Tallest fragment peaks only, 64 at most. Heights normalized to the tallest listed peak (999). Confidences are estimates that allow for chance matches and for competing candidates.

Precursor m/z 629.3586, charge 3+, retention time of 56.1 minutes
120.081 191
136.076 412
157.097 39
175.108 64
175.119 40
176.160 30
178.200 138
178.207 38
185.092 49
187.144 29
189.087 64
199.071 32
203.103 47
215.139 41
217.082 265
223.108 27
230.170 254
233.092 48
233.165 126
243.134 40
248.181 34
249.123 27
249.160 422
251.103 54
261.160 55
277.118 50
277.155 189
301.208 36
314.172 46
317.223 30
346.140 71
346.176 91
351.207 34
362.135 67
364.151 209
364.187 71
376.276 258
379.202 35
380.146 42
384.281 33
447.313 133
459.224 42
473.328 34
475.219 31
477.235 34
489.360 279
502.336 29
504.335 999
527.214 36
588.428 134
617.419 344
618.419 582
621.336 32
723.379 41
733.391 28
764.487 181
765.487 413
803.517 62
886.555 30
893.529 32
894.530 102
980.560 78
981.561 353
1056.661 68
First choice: TTIEAIHGLM[+15.9949]SQVIK[+229.1629]
Certainty: 0.60
Assignments: y(1) (376.276) | y(2) (489.360) | y(3) (588.428) | y(5) (803.517) | b(2) (203.103) | y(6)-CH4SO (886.555) | y(8)-CH4SO (1056.661) | b(2)-H2O (185.092) | a(2) (175.108) | whole tag (230.170)

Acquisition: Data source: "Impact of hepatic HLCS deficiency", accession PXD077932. The biological source of the sample is Mus musculus. Sample conditions: run type: fraction series; material: liver; genotype: Hlcs floxed; time: 24 h fasted; tmt mix: eGFP-injected control and iCre-injected Hlcs liver knockout; fraction: 3. Enzyme: trypsin. Note that the data were acquired on Orbitrap Fusion Lumos with HCD fragmentation.